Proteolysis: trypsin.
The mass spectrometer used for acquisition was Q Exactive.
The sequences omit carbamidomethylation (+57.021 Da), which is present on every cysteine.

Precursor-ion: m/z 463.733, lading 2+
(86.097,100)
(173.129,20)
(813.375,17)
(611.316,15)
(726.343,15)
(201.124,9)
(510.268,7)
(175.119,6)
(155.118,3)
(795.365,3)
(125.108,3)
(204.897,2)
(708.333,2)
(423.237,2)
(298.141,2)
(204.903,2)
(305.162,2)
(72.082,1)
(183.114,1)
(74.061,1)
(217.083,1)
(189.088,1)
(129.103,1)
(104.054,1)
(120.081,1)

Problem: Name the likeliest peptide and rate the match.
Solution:
#1 LSDTSTFR, probability 0.99

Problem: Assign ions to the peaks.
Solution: 74.06 = Imm-T, 86.10 = Imm-L/I, 120.08 = Imm-F, 173.13 = a2, 175.12 = y1, 183.11 = b2-H2O, 189.09 = int TS, 201.12 = b2, 217.08 = int DT, 298.14 = b3-H2O, 305.16 = y2-NH3, 423.24 = y3, 510.27 = y4, 611.32 = y5, 708.33 = y6-H2O, 726.34 = y6, 795.37 = y7-H2O, 813.38 = y7